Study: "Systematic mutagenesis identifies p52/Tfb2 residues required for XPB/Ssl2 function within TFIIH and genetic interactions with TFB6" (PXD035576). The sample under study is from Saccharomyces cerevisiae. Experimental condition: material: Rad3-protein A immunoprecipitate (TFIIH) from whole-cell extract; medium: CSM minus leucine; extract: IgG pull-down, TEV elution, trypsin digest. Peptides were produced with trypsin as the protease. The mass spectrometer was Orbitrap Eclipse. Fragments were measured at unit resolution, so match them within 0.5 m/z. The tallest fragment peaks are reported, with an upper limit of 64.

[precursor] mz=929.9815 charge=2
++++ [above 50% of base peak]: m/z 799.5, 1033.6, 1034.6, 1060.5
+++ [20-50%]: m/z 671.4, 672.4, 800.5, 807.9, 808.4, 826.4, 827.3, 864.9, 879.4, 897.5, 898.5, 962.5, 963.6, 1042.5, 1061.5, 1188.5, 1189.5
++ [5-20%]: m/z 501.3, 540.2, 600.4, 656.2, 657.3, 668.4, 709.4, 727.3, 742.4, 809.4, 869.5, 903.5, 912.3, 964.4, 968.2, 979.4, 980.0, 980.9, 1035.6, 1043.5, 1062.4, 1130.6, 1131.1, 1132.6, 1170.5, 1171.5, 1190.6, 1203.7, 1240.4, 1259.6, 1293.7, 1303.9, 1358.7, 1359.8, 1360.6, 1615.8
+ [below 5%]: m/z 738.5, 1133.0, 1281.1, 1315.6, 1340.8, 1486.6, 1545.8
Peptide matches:
#1 SINPDEAVAYGAAVQGAIL (99%)
Modifications: none | Calculated mass: 1857.9472 Da | Intensity explained: 59% | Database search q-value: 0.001 | Neutral mass: 1857.948 Da | Order taken from the database: S1-E6, G16-L19
Peak identities: [(501.3, "y5"), (600.4, "y6"), (656.2, "b6"), (671.4, "y7"), (672.4, "y7 M+1"), (709.4, "b7-H2O"), (727.3, "b7"), (742.4, "y8"), (799.5, "y9"), (800.5, "y9 M+1"), (808.4, "b8-H2O"), (826.4, "b8"), (869.5, "a9"), (879.4, "b9-H2O"), (897.5, "b9"), (898.5, "b9 M+1"), (962.5, "y10"), (1033.6, "y11"), (1042.5, "b10-H2O"), (1060.5, "b10"), (1061.5, "b10 M+1"), (1132.6, "y12"), (1170.5, "b12-H2O"), (1188.5, "b12"), (1203.7, "y13"), (1259.6, "b13"), (1340.8, "b14-H2O"), (1358.7, "b14"), (1359.8, "b14 M+1"), (1486.6, "b15")]